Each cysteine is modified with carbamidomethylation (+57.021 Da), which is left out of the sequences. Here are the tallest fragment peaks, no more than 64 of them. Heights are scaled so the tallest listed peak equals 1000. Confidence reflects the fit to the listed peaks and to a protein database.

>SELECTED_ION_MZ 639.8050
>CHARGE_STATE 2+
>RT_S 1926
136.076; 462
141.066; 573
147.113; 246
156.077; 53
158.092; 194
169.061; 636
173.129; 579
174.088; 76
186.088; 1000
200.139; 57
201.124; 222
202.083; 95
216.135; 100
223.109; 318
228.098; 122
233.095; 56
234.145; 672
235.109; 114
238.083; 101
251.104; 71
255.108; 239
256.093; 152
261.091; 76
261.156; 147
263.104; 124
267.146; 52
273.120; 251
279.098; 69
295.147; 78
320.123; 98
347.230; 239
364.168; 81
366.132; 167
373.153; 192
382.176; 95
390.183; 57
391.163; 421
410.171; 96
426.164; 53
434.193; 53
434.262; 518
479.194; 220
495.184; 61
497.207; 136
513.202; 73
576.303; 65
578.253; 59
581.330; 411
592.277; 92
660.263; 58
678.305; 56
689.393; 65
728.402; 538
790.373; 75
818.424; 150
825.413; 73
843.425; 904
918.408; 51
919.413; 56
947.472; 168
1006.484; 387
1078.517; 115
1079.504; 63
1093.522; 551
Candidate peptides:
  ANSYDFFSISK - firm, 99%
Formula: C59H83N13O19; Monoisotopic mass: 1277.5928 Da; Share of listed intensity explained: 69%; Backbone bonds with an ion: 9 of 10; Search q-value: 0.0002; Residues whose order the peaks leave open: A1-N2
Peak identities:
y1: 147.113
y2: 234.145
y3: 347.230
y4: 434.262
y5: 581.330
y6: 728.402
y7: 843.425
y8: 1006.484
y9: 1093.522
b2: 186.088
b3: 273.120
y2-H2O: 216.135
y7-H2O: 825.413
b2-NH3: 169.061
b3-H2O: 255.108
b3-NH3: 256.093
a2: 158.092
int NS-CO: 174.088
int NS: 202.083
int SY-CO: 223.109
int FS: 235.109
int SY: 251.104
int DF: 263.104
int YD: 279.098
int FF: 295.147
int FFS-H2O: 364.168
int SYD: 366.132
int FFS: 382.176
int DFF: 410.171
int YDF: 426.164
int DFFS: 497.207
int SYDF: 513.202
immonium Y: 136.076
Looks chimeric with: SLMEEIESVGGK, 2+, precursor 639.82. Ions: b2 201.124, y3 261.156, y6 576.303, y8 818.424, b8 919.413, y9 947.472, y10 1078.517

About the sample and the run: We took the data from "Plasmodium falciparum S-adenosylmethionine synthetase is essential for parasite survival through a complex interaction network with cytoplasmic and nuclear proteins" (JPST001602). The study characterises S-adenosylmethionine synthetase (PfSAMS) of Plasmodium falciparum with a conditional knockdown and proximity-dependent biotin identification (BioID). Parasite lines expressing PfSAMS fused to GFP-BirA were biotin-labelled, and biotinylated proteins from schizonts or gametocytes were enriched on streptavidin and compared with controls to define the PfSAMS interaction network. Sample details: organism: Plasmodium falciparum; strain: NF54; extract: streptavidin pull-down of biotinylated proteins; method: nanoLC-MS/MS Orbitrap Exploris 480 DDA positive mode. For digestion, trypsin was used. Fragmentation was carried out by HCD.